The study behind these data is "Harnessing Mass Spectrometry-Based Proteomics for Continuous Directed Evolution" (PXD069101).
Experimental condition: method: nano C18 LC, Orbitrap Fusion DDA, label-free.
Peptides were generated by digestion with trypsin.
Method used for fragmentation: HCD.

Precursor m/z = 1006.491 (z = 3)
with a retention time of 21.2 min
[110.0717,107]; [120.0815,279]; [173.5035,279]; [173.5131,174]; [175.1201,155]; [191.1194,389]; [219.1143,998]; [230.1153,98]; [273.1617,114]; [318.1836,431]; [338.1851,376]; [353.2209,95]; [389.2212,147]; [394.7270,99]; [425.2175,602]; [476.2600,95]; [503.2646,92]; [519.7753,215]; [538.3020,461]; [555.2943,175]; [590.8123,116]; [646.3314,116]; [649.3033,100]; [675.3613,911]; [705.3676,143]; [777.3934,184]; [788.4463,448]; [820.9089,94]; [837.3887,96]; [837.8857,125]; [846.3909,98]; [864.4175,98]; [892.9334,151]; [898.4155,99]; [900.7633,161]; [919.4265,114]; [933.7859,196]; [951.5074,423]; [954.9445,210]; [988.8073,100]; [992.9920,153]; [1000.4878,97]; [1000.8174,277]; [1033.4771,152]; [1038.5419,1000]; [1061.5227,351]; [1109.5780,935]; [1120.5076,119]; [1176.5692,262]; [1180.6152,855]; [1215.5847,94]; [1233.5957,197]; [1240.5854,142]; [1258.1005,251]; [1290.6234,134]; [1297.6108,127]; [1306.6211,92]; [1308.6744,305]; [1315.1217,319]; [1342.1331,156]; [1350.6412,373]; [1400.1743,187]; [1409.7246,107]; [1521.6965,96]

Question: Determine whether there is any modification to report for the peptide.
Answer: No reportable modification.

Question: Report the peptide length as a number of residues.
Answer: 28 residues.

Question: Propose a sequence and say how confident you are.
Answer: FAVANYTEHSLGSGSSTQAASYIHLSYR
Probability correct: 99%
Close rivals: nothing close

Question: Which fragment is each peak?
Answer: {"immonium H": 110.0717, "immonium F": 120.0815, "y1": 175.1201, "a2": 191.1194, "b2": 219.1143, "internal TQ": 230.1153, "b3": 318.1836, "y2": 338.1851, "b4": 389.2212, "y6++": 394.7270, "y3": 425.2175, "y7++": 476.2600, "b5": 503.2646, "y8++": 519.7753, "y4": 538.3020, "y9++": 555.2943, "y10++": 590.8123, "y11-NH3++": 646.3314, "b6-NH3": 649.3033, "y5": 675.3613, "y12++": 705.3676, "y6": 788.4463, "y15++": 820.9089, "b17-H2O++": 846.3909, "y16++": 864.4175, "y17++": 892.9334, "y25+++": 900.7633, "b18++": 919.4265, "y26+++": 933.7859, "y7": 951.5074, "b19++": 954.9445, "y19++": 992.9920, "parent-H2O+++": 1000.4878, "parent-NH3+++": 1000.8174, "b9": 1033.4771, "y8": 1038.5419, "y20++": 1061.5227, "y9": 1109.5780, "b10": 1120.5076, "y22++": 1176.5692, "y10": 1180.6152, "b11-H2O": 1215.5847, "b11": 1233.5957, "b24++": 1240.5854, "y23++": 1258.1005, "b12": 1290.6234, "y24-NH3++": 1306.6211, "y11": 1308.6744, "y24++": 1315.1217, "y25-NH3++": 1342.1331, "y25++": 1350.6412, "y26++": 1400.1743, "y12": 1409.7246, "b15": 1521.6965}